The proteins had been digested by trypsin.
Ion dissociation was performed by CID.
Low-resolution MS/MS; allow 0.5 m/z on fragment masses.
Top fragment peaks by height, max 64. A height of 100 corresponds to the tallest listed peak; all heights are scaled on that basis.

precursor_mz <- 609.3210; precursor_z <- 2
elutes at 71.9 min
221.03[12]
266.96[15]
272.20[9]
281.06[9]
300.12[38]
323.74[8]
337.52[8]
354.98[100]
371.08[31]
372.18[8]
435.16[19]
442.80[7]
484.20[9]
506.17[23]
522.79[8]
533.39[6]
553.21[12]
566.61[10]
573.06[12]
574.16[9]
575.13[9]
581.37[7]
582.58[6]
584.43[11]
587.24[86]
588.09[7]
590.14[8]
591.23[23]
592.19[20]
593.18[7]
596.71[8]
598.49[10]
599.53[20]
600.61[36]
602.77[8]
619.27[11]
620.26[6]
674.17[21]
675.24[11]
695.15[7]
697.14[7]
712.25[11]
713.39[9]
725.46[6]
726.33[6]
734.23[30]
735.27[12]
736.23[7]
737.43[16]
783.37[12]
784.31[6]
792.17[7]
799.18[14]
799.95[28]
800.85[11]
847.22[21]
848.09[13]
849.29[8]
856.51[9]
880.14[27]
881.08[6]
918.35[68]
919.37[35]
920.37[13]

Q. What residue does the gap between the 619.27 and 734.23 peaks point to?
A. Delta = 114.96; match: aspartate (D) (residue mass 115.03).

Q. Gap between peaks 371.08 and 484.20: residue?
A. The residue matching the gap of 113.12 is leucine or isoleucine (L/I), residue mass 113.08.

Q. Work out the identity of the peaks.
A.
272.20: a2
300.12: b2
371.08: b3
372.18: b3 isotope
435.16: y3
484.20: b4
506.17: y4
581.37: b5-H2O
600.61: precursor-H2O++
619.27: y5
620.26: y5 isotope
712.25: b6
734.23: y6
735.27: y6 isotope
783.37: b7
784.31: b7 isotope
847.22: y7
848.09: y7 isotope
918.35: y8
919.37: y8 isotope

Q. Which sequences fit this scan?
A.
1. LWALDIAEMR - 0.99

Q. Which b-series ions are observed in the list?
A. b2, b3, b4, b6 and b7.

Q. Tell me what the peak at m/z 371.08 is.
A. What appears at m/z 371.08 is b3, namely the first 3 residues (LWA), charge 1+.

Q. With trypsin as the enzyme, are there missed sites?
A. Missed cleavages: none.